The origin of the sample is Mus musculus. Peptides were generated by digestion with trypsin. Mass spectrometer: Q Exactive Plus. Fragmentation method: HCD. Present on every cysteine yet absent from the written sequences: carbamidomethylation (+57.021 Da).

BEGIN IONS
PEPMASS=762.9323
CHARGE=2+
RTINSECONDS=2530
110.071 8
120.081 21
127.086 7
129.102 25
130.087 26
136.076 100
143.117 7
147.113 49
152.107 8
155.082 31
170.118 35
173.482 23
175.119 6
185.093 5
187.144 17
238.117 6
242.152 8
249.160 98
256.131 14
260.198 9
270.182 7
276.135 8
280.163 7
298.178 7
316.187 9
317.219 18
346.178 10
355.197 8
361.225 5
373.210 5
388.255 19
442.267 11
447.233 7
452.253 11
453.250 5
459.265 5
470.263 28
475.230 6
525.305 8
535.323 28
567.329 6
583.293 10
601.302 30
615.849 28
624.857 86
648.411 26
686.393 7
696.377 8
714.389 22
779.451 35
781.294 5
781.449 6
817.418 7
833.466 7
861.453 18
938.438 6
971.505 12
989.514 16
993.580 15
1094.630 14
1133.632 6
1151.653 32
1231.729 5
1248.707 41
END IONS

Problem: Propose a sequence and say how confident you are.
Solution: YIPGTK(+86.04)MIFAGIK (probable)

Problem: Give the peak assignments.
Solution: imm. F = 120.081, internal-PG-CO = 127.086, y1-H2O = 129.102, y1-NH3 = 130.087, imm. Y = 136.076, y1 = 147.113, internal-PG = 155.082, internal-PGT-H2O = 238.117, internal-AGI = 242.152, a2 = 249.160, internal-PGT = 256.131, y2 = 260.198, internal-FAG = 276.135, internal-TK(+86.04)-H2O = 298.178, internal-TK(+86.04) = 316.187, y3 = 317.219, internal-K(+86.04)M = 346.178, internal-GTK(+86.04)-H2O = 355.197, internal-GTK(+86.04) = 373.210, y4 = 388.255, internal-K(+86.04)MI = 459.265, internal-PGTK(+86.04) = 470.263, y5 = 535.323, y10-H2O 2+ = 567.329, internal-PGTK(+86.04)M = 601.302, y11-H2O 2+ = 615.849, y11 2+ = 624.857, y6 = 648.411, internal-PGTK(+86.04)MI = 714.389, y7 = 779.451, y8 = 993.580, y9 = 1094.630, y10-H2O = 1133.632, y10 = 1151.653, y11 = 1248.707